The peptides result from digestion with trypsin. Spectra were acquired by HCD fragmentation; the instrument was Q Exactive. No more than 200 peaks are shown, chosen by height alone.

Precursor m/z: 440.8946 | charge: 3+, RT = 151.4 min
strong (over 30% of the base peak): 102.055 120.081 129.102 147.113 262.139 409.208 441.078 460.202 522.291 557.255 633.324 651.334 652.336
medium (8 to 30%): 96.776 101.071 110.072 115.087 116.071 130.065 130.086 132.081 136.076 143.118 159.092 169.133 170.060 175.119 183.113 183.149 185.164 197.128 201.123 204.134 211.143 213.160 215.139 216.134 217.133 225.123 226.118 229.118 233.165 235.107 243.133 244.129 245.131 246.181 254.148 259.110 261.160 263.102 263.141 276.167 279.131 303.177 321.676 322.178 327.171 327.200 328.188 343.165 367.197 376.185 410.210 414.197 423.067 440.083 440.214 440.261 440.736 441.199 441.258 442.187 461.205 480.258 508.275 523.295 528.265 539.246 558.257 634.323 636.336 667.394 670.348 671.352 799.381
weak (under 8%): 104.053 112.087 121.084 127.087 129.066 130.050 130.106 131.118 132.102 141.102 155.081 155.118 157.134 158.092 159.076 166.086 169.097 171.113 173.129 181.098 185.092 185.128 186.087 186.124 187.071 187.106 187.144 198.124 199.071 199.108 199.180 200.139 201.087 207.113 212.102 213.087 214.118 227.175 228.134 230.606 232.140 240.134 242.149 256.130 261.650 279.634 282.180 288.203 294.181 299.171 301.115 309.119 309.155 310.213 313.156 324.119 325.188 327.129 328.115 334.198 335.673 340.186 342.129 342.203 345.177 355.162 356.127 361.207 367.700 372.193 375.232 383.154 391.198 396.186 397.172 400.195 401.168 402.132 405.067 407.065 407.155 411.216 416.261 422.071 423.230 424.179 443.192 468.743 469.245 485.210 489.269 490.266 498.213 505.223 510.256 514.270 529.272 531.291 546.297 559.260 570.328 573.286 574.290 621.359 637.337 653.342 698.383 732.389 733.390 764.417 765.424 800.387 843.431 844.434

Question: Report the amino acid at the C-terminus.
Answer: Residue: lysine (K).

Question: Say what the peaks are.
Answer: y1 +K = 147.113, y2 +D = 262.139, y3 +F = 409.208, y4 +I = 522.291, y4++ = 261.650, y5 +E = 651.334, y6 +L = 764.417, b2 +SK = 216.134, b3++ +D = 166.086, b4 +E = 460.202, b4++ = 230.606, b5 +P = 557.255, b5++ = 279.131, b6++ +L = 335.673, b7 +E = 799.381, b7++ = 400.195, y1-H2O = 129.102, y1-NH3 = 130.086, y2-H2O = 244.129, y3-H2O = 391.198, y5-H2O = 633.324, b2-H2O = 198.124, b2-NH3 = 199.108, b5-H2O = 539.246, internal PL-CO = 183.149, internal PL = 211.143, internal LE-CO = 215.139, internal LE-H2O = 225.123, internal IF-CO = 233.165, internal FD-CO = 235.107, internal LE = 243.133, internal IF = 261.160, internal FD = 263.102, internal DEP-H2O = 324.119, internal EPL = 340.186, internal DEP = 342.129, internal IFD = 376.185, immonium E = 102.055, immonium F = 120.081, immonium F iso1 = 121.084, y2 iso1 = 263.141, b5++ iso1 = 279.634, y3 iso1 = 410.210, y3 iso2 = 411.216, b4 iso1 = 461.205, y4 iso1 = 523.295, b5 iso1 = 558.257, b5 iso2 = 559.260, y5-H2O iso1 = 634.323, y5 iso1 = 652.336, y5 iso2 = 653.342, y6 iso1 = 765.424, b7 iso1 = 800.387

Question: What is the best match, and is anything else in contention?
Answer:
- SKDEPLEIFDK (99%)

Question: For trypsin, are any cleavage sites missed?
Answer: Uncut after K2; total 1.

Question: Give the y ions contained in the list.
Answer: y1, y2, y3, y4, y5 and y6.